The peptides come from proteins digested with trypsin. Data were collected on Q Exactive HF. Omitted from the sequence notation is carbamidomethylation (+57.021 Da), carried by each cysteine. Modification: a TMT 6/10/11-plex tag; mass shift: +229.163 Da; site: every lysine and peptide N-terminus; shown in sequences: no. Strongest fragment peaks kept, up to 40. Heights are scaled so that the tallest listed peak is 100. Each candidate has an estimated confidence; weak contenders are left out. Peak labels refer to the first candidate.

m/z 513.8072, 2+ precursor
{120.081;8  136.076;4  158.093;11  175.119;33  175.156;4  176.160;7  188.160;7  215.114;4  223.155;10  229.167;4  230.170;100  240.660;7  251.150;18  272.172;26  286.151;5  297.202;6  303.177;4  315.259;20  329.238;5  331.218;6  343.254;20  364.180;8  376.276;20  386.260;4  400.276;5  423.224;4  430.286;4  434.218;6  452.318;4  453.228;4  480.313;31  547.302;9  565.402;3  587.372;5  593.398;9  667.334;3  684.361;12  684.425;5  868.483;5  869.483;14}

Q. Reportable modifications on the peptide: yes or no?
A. No, nothing to report.

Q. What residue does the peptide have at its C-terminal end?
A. Arginine (R).

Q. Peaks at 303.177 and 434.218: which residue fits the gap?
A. The observed gap, 131.041, agrees with the residue mass of methionine (M), 131.040.

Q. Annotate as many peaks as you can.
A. 175.119 (y1 +R); 303.177 (y3 +AG); 434.218 (y4 +M); 547.302 (y5 +L); 684.361 (y6 +H); 343.254 (b1 +I); 480.313 (b2 +H); 593.398 (b3 +L); 158.093 (y1-NH3); 215.114 (y2-NH3); 286.151 (y3-NH3); 667.334 (y6-NH3); 315.259 (a1); 452.318 (a2); 565.402 (a3); 453.228 (HLMA internal); 230.170 (intact tag)

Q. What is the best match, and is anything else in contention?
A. IHLMAGR (confidence 0.99)

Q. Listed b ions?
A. b1, b2 and b3.

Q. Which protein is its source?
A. Putative hydroxypyruvate isomerase (Hyi, Q8R1F5), residues 105 to 111.

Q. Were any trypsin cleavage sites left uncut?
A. No missed sites.

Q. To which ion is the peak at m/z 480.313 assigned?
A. mz=480.313; ion=b2; description=the first 2 residues (IH), charge 1+